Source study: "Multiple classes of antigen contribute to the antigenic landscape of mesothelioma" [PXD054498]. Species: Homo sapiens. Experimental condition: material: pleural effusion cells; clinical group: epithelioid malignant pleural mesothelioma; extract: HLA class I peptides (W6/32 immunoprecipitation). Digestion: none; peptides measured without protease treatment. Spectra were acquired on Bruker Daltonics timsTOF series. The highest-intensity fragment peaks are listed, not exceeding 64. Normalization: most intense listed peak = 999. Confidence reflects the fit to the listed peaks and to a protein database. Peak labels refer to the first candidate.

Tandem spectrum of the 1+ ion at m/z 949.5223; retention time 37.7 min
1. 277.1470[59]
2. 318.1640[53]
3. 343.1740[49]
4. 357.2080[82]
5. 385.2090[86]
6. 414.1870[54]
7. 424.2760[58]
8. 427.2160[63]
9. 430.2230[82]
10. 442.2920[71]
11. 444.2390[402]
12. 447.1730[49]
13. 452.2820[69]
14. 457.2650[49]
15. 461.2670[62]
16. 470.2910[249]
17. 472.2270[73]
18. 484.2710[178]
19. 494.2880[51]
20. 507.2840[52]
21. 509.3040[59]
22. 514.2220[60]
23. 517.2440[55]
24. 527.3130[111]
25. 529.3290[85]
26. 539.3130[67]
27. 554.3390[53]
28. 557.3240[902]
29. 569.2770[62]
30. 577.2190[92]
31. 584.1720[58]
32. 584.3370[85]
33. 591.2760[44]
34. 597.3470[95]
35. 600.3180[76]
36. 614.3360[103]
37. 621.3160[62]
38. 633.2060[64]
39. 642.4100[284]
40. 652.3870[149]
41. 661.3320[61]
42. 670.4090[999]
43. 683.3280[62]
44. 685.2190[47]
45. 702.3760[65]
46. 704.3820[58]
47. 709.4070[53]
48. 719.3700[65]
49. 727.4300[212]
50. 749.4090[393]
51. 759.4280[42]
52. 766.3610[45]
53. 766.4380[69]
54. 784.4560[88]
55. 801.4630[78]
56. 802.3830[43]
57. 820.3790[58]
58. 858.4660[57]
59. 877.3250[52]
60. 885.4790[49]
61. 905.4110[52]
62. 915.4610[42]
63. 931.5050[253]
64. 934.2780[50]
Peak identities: 357.2080 internal KDL, 427.2160 b4-NH3, 444.2390 b4, 470.2910 internal KDLI, 529.3290 a5, 539.3130 b5-H2O, 557.3240 b5, 621.3160 y6, 642.4100 a6, 652.3870 b6-H2O, 670.4090 b6, 709.4070 b7-H2O, 727.4300 b7, 749.4090 y7, 766.4380 b8-H2O, 784.4560 b8, 931.5050 prec-H2O
Proposed sequence: TVKDLIGGF (prob. 98%)
Modified residues: none; Formula: C44H72N10O13; Theoretical neutral mass: 948.5280 Da; Mass error: -13.7 ppm; Matched intensity: 59%; Protein: Ankyrin repeat and SOCS box protein 7 (ASB7, Q9H672); Residues: 74-82; Taxon: Homo sapiens; Neutral mass: 948.515 Da